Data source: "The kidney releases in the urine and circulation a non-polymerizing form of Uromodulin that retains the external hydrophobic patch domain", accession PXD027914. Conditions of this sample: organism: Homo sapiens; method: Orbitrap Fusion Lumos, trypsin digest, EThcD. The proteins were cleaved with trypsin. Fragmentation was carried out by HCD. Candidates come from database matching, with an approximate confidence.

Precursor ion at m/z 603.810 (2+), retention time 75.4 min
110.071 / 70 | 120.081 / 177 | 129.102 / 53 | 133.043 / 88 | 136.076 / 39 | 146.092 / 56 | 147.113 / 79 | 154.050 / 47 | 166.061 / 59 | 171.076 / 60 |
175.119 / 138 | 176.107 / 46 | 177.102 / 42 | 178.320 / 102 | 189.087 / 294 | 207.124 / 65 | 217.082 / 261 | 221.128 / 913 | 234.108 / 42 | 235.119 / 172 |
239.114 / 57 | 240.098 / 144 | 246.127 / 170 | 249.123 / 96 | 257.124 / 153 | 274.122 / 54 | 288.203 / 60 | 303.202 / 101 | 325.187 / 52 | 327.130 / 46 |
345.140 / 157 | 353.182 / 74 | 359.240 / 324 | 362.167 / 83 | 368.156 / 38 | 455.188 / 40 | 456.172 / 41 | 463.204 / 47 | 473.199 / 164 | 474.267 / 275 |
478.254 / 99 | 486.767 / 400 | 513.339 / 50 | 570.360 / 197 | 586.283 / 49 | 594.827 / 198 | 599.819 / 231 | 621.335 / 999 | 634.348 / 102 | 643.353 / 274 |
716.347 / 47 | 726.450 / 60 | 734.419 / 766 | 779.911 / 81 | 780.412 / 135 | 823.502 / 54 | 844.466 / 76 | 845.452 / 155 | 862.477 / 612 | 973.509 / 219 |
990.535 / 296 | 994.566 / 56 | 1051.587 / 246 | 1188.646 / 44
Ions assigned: y1 175.119 | y2 288.203 | y3 359.240 | y4 474.267 | y5 621.335 | y6 734.419 | y7 862.477 | y8 990.535 | b2 217.082 | b3 345.140 | b4 473.199 | b5 586.283 | y7-H2O 844.466 | y7-NH3 845.452 | y8-NH3 973.509 | y8-H2O^2+ 486.767 | b3-H2O 327.130 | b4-H2O 455.188 | b4-NH3 456.172 | a2 189.087 | internal-QQ 257.124 | immonium F 120.081
Interpretation: SEQQIFDALR [99%]
Formula: C52H83N15O18; Calculated monoisotopic mass: 1205.6041 Da; Bonds covered: 8 of 9; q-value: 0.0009; Measured neutral mass: 1205.605 Da